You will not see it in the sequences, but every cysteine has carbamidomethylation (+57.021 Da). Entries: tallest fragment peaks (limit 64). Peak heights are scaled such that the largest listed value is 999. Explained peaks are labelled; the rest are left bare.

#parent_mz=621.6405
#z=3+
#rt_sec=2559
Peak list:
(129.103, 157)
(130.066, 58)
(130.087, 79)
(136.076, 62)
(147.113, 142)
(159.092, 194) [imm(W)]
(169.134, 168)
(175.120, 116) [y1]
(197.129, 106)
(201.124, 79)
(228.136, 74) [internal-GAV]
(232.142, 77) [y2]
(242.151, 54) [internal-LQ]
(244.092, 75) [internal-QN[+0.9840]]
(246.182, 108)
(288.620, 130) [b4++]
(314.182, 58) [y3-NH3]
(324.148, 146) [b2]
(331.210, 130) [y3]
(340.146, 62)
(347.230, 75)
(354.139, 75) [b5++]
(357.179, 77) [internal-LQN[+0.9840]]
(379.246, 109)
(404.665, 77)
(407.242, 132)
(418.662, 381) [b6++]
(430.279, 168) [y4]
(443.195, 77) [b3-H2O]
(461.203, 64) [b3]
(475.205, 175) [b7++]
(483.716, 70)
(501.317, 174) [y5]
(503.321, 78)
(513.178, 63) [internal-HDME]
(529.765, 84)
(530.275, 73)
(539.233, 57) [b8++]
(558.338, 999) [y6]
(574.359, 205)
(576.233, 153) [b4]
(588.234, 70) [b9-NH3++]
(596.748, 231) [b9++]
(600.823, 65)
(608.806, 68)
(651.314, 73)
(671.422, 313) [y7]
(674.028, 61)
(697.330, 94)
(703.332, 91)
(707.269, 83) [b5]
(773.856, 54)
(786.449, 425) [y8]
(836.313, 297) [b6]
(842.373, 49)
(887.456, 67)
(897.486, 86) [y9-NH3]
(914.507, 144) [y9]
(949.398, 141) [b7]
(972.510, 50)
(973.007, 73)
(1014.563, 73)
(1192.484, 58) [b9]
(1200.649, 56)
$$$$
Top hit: HWHDMELQN[+0.9840]LGAVVGR
Estimated probability: 99%
Elemental formula: C81H123N25O24S; Bonds covered: 14 of 15; Protein: Phakinin (BFSP2, Q13515); Protein's organism: Homo sapiens; Neutral mass: 1861.900 Da

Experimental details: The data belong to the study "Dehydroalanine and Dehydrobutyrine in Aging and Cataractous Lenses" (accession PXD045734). Sample: Homo sapiens. Proteolysis: trypsin. How were the spectra acquired? On Q Exactive, using HCD.